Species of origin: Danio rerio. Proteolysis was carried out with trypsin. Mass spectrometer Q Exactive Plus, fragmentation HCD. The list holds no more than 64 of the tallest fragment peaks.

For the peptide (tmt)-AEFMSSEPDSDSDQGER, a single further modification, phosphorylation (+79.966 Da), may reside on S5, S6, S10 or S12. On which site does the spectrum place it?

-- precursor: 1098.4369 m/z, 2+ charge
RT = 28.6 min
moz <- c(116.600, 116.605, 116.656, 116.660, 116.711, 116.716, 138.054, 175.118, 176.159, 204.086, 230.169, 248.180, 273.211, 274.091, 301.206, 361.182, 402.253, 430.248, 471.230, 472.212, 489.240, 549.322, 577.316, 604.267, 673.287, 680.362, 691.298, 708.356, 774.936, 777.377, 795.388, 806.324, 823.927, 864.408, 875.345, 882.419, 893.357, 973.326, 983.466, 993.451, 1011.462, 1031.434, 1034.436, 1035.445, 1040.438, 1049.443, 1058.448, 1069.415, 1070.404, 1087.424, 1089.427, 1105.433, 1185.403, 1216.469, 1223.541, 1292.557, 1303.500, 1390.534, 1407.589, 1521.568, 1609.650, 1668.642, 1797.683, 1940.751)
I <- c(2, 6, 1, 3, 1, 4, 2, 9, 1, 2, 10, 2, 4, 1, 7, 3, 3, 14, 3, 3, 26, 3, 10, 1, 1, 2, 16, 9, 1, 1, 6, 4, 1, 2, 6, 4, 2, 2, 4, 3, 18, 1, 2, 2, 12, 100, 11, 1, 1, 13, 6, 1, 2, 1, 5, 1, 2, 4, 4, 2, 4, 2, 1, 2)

The site of modification is S10; the peptide is (tmt)-AEFMSSEPDS(ph)DSDQGER. Placement on S10 fits y6 at 691.298 and y7 at 806.324; placement on S12 does not. S10, not S6, is consistent with b6 at 882.419, b7 at 1011.462 and b9 at 1223.541. A fit to b5 at 795.388, b7 at 1011.462 and b9 at 1223.541 is obtained with S10 and not with S5.

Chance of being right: 99%
Peak annotations: {"175.118": "y1 +R", "361.182": "y3 +GE", "489.240": "y4 +Q", "604.267": "y5 +D", "691.298": "y6 +S", "806.324": "y7 +D", "973.326": "y8 +S(ph)", "1185.403": "y10 +PD", "301.206": "b1 +(tmt)-A", "430.248": "b2 +E", "577.316": "b3 +F", "708.356": "b4 +M", "795.388": "b5 +S", "882.419": "b6 +S", "1011.462": "b7 +E", "1223.541": "b9 +PD", "1390.534": "b10 +S(ph)", "471.230": "y4-H2O", "472.212": "y4-NH3", "673.287": "y6-H2O", "875.345": "y8-H3PO4", "1087.424": "y10-H3PO4", "1216.469": "y11-H3PO4", "1303.500": "y12-H3PO4", "1521.568": "y14-H3PO4", "1668.642": "y15-H3PO4", "1797.683": "y16-H3PO4", "777.377": "b5-H2O", "864.408": "b6-H2O", "993.451": "b7-H2O", "1292.557": "b10-H3PO4", "1407.589": "b11-H3PO4", "1609.650": "b13-H3PO4", "273.211": "a1", "402.253": "a2", "549.322": "a3", "680.362": "a4", "983.466": "a7", "1049.443": "precursor-H3PO4^2+", "1089.427": "precursor-H2O^2+", "230.169": "cleaved tag"}